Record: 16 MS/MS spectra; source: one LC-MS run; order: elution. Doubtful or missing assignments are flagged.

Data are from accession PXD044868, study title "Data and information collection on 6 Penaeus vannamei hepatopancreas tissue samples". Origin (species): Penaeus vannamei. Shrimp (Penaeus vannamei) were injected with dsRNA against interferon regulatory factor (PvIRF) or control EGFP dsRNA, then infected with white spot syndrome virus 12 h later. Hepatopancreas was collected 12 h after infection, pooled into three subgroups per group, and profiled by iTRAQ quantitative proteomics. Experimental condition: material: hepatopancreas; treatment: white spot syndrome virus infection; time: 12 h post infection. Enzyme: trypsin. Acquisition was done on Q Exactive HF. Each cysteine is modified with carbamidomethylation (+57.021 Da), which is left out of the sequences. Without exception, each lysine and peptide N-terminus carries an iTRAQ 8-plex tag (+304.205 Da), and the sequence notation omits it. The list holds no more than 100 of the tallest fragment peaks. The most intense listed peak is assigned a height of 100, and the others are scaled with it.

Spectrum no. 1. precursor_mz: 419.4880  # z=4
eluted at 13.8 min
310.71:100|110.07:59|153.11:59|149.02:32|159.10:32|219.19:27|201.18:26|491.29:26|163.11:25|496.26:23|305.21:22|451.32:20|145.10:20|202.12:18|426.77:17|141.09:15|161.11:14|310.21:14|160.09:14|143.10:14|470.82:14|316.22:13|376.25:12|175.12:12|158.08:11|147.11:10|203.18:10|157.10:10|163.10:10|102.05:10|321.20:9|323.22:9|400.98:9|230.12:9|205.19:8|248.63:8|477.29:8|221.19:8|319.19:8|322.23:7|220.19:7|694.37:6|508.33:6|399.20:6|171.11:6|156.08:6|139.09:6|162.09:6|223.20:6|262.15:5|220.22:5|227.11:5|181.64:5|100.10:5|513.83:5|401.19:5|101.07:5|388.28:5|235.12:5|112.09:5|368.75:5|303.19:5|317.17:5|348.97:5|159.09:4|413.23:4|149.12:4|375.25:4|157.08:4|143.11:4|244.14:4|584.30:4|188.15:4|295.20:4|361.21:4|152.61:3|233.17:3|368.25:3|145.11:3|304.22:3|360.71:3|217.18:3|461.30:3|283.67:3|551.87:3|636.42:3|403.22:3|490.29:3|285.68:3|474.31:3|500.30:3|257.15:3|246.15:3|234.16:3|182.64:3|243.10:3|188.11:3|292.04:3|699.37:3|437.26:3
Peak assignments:
Imm-E	102.05
Imm-H	110.07
Imm-R-NH3	112.09
y1	175.12
y2-H2O	244.14
y4(2+)	248.63
y2	262.15
whole tag	305.21
y3	399.20
b2(2+)	426.77
b3(2+)	491.29
y4	496.26
y6	694.37
Possible sequences:
1. DKEPTPHSR - 50%
2. another sequence or form - 50%

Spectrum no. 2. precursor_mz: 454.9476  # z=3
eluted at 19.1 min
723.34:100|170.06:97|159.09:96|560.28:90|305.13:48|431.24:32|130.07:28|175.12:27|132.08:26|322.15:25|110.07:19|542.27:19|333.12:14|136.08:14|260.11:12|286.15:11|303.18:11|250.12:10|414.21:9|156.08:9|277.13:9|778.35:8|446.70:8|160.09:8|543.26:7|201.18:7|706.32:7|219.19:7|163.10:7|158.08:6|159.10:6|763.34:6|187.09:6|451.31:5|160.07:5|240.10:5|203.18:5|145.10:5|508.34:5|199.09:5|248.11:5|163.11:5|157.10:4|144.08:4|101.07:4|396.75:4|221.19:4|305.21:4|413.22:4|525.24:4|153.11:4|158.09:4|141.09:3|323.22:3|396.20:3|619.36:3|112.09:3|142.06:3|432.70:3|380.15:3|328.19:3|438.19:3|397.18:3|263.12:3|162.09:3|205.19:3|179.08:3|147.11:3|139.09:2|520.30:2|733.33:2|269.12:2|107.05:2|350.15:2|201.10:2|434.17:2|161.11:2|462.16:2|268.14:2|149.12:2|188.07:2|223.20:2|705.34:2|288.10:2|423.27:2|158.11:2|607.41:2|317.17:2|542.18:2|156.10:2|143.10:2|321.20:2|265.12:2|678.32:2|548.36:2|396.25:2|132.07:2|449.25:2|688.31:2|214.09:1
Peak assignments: none
Possible sequences: no confident match

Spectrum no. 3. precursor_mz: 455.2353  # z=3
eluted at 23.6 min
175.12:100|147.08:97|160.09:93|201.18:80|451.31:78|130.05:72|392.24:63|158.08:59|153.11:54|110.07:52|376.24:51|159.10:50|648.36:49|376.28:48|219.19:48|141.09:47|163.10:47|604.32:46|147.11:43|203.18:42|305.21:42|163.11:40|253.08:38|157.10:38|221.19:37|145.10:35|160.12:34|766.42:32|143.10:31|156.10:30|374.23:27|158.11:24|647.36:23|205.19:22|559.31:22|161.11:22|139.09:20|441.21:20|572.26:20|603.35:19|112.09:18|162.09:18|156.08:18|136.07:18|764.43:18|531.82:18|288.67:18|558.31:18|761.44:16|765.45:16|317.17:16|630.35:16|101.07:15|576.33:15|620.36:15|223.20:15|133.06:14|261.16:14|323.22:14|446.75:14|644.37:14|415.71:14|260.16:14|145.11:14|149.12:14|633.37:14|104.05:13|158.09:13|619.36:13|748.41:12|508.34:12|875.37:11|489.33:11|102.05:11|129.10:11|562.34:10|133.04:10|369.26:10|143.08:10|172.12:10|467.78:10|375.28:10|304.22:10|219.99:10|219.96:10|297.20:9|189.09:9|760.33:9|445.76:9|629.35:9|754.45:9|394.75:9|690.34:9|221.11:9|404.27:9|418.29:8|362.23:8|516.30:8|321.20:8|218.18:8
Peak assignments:
Imm-E	102.05
Imm-M	104.05
Imm-H	110.07
Imm-R-NH3	112.09
y1-NH3	158.09
y1	175.12
y3(2+)	221.11
whole tag	305.21
b1	376.24
y3	441.21
b2	489.33
y4	572.26
y6	760.33
y7	875.37
Possible sequences:
1. ALDSTMHER - 60%
2. another sequence or form - 40%

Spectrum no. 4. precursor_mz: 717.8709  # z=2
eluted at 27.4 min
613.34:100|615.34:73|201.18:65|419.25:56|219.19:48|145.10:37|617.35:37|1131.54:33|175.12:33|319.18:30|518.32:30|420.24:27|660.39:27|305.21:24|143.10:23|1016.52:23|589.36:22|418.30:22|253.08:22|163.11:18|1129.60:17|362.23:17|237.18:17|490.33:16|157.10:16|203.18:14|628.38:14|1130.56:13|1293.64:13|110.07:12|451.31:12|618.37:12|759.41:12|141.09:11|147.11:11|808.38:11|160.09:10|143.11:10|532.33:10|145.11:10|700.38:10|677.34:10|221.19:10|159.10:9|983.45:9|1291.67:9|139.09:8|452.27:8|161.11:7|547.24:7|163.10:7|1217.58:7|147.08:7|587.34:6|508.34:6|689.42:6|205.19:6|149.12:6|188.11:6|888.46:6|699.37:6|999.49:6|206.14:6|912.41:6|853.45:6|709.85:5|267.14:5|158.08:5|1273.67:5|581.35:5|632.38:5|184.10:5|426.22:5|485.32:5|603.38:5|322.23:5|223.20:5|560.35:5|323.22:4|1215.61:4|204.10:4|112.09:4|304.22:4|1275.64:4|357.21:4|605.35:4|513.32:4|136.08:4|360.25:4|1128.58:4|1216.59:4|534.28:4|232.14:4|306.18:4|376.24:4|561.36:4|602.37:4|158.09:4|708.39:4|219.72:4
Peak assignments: none
Possible sequences: no confident match

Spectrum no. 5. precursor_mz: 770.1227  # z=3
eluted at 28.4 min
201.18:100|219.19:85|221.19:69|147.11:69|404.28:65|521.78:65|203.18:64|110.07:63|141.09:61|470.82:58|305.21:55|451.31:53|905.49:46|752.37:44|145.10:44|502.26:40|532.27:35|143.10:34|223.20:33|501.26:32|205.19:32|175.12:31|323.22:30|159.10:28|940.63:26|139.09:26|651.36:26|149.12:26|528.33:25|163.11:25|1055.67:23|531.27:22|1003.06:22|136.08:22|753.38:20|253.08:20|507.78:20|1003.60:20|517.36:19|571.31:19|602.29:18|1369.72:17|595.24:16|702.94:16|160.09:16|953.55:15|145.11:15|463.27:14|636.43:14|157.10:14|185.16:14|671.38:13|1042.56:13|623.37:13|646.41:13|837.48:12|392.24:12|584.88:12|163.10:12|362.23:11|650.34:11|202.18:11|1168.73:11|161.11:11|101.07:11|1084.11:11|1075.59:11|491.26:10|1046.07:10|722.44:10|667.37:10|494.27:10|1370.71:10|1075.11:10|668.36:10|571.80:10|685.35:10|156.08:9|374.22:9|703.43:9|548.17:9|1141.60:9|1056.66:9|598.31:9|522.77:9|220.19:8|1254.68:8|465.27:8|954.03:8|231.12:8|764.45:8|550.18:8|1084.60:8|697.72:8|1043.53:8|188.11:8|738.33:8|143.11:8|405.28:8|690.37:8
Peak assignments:
Imm-H	110.07
b1	404.28
y1	451.31
y3(2+)	470.82
b2	517.36
b7(2+)	521.78
b8(2+)	571.31
b3	646.41
precursor-NH3(3+)	764.45
b6	905.49
y3	940.63
b7	1042.56
b8	1141.60
b9	1254.68
Possible sequences:
1. VIESGDHVINGKK - 70%
2. another sequence or form - 30%

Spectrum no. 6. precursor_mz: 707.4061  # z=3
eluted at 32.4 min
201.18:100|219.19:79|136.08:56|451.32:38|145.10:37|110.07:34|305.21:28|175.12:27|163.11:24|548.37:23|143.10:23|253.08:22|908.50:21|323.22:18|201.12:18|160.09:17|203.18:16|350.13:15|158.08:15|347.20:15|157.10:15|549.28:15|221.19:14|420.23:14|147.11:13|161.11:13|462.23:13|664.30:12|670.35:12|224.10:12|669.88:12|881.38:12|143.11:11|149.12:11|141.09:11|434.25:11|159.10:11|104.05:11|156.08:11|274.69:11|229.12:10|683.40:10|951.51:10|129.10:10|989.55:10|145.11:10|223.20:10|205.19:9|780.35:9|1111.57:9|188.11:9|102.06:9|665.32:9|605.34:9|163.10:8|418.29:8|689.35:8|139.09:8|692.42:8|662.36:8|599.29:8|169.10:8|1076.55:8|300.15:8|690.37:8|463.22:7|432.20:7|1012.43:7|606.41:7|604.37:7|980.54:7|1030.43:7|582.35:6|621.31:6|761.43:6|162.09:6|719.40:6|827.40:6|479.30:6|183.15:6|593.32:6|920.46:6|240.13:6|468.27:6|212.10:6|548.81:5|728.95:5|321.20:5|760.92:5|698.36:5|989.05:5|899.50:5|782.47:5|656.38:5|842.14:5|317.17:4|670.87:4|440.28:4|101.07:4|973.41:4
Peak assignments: none
Possible sequences: unassigned

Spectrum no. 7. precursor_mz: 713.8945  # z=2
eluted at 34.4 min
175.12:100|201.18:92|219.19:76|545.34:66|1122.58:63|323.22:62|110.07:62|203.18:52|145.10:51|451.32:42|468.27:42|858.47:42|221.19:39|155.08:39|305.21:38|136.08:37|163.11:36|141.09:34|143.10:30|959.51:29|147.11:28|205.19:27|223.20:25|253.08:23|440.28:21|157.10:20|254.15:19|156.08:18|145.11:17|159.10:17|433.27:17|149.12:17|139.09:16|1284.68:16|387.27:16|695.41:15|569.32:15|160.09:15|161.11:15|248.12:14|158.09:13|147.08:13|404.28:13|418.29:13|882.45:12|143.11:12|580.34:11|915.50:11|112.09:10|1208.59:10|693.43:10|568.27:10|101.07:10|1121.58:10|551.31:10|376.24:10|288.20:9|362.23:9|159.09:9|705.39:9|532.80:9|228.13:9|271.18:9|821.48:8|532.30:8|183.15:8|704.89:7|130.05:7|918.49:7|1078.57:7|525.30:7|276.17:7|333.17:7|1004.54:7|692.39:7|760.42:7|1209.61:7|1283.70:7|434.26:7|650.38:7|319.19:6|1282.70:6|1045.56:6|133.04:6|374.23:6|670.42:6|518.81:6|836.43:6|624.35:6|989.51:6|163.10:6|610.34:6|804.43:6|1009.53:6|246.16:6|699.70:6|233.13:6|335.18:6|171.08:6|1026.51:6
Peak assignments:
Imm-R-NH3	112.09
Imm-Y	136.08
y1-NH3	158.09
y1	175.12
y2-NH3	271.18
y2	288.20
a1	440.28
b1	468.27
y5	545.34
b2-H2O	551.31
b2	569.32
precursor-H2O(2+)	704.89
precursor-NH3(2+)	705.39
y8	858.47
b5	882.45
y9	959.51
b7	1026.51
b8-H2O	1121.58
Possible sequences:
1. YTPTDGSILR - 80%
2. another sequence or form - 20%

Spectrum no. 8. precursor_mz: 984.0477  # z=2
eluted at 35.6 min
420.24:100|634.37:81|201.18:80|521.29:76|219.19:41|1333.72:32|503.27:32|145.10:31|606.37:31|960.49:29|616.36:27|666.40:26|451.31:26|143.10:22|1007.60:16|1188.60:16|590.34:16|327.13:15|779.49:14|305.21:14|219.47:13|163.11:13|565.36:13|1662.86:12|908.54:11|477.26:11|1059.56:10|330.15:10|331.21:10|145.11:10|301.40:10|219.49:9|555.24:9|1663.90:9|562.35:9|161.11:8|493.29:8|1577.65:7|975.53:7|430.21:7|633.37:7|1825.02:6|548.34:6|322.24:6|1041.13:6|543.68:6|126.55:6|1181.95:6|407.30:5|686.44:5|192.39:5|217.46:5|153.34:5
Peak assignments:
whole tag	305.21
internal PND	327.13
b1	420.24
y1	451.31
a2	493.29
b2-H2O	503.27
b2	521.29
y2-NH3	548.34
internal PNDVE	555.24
y2	565.36
a3	606.37
b3-H2O	616.36
b3	634.37
y3	666.40
y4	779.49
y5	908.54
b6	960.49
precursor-NH3(2+)	975.53
y6	1007.60
b7	1059.56
b8	1188.60
y9	1333.72
Possible sequences:
1. DTLPNDVELTNK - 99%

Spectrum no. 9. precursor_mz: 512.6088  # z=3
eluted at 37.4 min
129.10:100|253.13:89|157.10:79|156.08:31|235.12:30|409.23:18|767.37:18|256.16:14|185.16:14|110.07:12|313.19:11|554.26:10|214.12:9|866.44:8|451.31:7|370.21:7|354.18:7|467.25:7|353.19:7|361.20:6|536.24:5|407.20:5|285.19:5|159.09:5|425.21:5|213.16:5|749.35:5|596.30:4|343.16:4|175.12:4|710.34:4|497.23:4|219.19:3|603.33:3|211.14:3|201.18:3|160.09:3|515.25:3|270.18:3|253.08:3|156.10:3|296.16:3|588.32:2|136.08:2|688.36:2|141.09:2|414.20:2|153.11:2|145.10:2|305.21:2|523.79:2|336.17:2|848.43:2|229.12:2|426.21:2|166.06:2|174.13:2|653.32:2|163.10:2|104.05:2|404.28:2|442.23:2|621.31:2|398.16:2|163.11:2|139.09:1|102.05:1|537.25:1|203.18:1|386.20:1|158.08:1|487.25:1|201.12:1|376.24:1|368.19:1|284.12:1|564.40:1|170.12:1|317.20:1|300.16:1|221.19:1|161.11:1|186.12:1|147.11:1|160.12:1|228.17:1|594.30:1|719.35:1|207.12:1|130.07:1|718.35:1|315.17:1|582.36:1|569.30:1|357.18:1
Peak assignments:
Imm-E	102.05
Imm-W	159.09
y1	175.12
b3(2+)	353.19
y2	361.20
b5(2+)	467.25
b6(2+)	523.79
b7(2+)	588.32
y4	603.33
b3-NH3	688.36
y5	718.35
Possible sequences:
1. REDLDLEWR - 50%
2. another sequence or form - 50%

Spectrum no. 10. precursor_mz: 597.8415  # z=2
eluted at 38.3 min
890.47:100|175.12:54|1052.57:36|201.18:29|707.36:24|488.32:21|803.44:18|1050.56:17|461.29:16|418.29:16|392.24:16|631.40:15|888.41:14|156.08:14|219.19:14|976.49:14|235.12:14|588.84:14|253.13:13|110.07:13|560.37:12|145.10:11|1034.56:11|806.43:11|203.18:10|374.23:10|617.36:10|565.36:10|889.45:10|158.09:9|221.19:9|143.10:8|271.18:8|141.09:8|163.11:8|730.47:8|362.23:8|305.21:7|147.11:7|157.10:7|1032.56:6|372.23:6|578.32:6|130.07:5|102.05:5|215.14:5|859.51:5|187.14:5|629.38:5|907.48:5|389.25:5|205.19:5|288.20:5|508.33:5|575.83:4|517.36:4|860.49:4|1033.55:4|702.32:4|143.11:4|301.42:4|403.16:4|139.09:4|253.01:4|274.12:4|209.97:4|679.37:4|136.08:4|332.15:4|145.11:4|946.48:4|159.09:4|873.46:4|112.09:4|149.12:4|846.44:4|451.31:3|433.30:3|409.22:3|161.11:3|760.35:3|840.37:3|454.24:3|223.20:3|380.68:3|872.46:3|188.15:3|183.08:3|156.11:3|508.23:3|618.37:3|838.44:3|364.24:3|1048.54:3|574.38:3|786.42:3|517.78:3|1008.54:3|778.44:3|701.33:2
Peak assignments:
Imm-E	102.05
Imm-R-NH3	112.09
y1-NH3	158.09
Imm-W	159.09
y1	175.12
y2-NH3	271.18
y2	288.20
y3-NH3	372.23
y3	389.25
b1	392.24
y4	488.32
b2	578.32
precursor-H2O(2+)	588.84
y5	617.36
a3	679.37
b3	707.36
a4	778.44
y6-NH3	786.42
y6	803.44
b4	806.43
b5	907.48
Possible sequences:
1. SWEVTLR - 90%

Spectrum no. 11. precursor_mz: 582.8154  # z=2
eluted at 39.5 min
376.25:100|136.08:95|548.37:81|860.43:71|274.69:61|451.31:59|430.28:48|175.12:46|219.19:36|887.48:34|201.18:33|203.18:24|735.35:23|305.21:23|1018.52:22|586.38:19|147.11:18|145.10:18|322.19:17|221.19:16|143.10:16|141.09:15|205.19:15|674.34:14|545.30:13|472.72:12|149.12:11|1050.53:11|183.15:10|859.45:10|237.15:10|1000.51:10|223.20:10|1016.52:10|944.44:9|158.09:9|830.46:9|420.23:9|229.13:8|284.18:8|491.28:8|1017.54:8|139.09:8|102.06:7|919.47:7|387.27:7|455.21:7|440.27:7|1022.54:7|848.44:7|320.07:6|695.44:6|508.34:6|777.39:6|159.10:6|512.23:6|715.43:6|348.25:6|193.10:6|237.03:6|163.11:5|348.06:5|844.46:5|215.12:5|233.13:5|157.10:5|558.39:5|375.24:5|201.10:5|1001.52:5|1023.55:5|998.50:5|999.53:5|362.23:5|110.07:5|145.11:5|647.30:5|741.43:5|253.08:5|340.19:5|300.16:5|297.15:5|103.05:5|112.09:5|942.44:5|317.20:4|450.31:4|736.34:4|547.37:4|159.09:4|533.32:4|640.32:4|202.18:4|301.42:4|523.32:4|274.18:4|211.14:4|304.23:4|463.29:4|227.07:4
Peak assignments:
Imm-R-NH3	112.09
y1-NH3	158.09
y1	175.12
y2-NH3	229.13
y3-NH3	300.16
y3	317.20
y4	430.28
y5	545.30
b5	735.35
b6	848.44
b7	919.47
Possible sequences:
1. SGGNDLAAR - 70%
2. another sequence or form - 30%
Likely interfering peptide: APIEDGYFPK, charge 3, m/z 582.33; its peaks: y1 451.31, y2 548.37, b3 586.38, y3 695.44, b4 715.43, b5 830.46, b6 887.48, b7 1050.53

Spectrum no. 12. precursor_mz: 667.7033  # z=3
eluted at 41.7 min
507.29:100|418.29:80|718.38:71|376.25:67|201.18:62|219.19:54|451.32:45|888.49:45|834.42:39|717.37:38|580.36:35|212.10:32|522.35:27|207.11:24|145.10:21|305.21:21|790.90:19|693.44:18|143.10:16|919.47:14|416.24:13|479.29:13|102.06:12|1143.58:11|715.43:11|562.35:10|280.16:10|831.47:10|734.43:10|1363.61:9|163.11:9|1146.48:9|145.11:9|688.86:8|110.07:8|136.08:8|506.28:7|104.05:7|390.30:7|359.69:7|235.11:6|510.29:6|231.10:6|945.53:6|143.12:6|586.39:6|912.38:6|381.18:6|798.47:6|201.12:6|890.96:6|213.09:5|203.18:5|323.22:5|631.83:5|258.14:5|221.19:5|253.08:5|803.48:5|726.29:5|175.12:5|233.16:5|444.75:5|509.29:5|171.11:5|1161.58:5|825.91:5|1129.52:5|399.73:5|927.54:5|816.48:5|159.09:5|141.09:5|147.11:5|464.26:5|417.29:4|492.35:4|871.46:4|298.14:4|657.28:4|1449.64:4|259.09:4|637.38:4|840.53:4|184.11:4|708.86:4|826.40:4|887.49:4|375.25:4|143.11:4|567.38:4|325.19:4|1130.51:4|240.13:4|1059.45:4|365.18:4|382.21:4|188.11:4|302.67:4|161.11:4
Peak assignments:
Imm-E	102.06
a1	390.30
b1	418.29
y1	451.32
y2-H2O	562.35
y2	580.36
b3	586.39
y3	693.44
b4	715.43
b5-H2O	798.47
b5	816.48
y4	840.53
y5	927.54
b6	945.53
b8-H2O	1143.58
b8	1161.58
Possible sequences:
1. LPAETEESFIEK - 99%

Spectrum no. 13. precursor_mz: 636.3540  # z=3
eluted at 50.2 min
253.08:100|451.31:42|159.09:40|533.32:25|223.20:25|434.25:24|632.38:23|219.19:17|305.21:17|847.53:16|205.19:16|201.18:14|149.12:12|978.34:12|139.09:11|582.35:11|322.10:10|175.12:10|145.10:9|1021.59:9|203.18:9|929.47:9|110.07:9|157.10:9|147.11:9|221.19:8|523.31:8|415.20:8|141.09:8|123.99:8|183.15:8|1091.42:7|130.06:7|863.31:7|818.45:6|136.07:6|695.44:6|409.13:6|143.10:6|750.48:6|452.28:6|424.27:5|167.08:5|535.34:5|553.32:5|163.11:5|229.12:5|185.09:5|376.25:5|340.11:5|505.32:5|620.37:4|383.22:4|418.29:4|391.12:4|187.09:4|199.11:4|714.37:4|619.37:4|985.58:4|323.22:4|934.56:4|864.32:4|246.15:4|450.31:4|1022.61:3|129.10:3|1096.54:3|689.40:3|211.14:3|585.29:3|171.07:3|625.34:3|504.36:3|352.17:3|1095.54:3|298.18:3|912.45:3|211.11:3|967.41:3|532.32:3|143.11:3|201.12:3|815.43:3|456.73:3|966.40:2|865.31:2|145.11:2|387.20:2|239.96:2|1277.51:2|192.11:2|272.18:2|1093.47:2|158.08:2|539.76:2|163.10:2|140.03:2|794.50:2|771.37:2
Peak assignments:
y1	451.31
b1	452.28
y2	582.35
y3	695.44
b3	714.37
y4	794.50
b4	815.43
b5-NH3	912.45
b5	929.47
b7-H2O	1095.54
b7-NH3	1096.54
Possible sequences:
1. FFDTNPSVIMK - 90%

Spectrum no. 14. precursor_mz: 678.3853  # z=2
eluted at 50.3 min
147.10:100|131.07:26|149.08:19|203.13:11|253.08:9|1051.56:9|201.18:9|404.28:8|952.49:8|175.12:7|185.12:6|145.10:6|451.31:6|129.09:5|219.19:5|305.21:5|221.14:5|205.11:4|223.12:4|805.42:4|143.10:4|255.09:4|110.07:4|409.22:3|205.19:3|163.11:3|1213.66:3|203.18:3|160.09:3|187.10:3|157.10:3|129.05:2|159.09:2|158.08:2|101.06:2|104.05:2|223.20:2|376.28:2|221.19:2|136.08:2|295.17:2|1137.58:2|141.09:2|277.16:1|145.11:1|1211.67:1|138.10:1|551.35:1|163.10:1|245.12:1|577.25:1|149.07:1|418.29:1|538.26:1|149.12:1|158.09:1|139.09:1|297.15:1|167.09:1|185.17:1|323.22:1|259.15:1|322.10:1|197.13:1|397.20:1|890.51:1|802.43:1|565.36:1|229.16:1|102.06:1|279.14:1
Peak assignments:
Imm-E	102.06
y1-NH3	158.09
y1	175.12
y2-NH3	245.12
whole tag	305.21
a1	376.28
b1	404.28
y3	409.22
y4	538.26
b2	551.35
y7	805.42
y8	952.49
Possible sequences:
1. VFGPLEFSR - 70%
2. another sequence or form - 30%

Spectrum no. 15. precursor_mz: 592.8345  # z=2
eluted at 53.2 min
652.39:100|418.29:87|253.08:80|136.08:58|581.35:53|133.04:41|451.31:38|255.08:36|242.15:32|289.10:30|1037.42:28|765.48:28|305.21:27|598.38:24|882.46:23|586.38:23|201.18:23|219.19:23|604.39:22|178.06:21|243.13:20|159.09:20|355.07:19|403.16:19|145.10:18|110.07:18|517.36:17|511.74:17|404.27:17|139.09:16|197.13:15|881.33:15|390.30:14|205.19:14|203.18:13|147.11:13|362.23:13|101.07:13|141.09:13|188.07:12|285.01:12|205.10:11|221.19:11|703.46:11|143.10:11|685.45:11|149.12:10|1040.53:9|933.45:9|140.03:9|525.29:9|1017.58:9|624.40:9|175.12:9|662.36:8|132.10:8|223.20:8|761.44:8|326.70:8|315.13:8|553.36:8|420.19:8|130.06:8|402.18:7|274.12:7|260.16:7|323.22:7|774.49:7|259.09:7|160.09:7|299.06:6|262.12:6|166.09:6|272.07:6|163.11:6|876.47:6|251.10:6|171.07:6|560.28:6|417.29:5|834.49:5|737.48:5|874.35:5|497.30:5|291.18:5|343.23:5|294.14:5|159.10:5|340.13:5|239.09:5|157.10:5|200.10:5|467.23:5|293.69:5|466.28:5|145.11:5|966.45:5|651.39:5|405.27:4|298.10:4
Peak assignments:
Imm-Q	101.07
y1	132.10
Imm-C(cam)	133.04
Imm-Y	136.08
y2-H2O	242.15
y2-NH3	243.13
y2	260.16
a1	390.30
y3-H2O	402.18
y3-NH3	403.16
b1	418.29
y3	420.19
a2	553.36
b2	581.35
a3	624.40
b3	652.39
a4	737.48
b4	765.48
Possible sequences:
1. IYAICQI - 70%
2. another sequence or form - 30%

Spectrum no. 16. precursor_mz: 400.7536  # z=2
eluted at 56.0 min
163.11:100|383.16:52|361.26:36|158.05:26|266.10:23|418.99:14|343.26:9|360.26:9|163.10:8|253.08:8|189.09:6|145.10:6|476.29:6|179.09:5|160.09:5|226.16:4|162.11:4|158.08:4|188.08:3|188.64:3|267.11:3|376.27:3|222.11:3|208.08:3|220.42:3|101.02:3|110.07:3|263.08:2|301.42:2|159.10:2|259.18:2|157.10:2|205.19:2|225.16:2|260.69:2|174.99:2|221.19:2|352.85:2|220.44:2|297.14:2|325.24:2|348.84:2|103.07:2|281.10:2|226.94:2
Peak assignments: none
Possible sequences: no confident match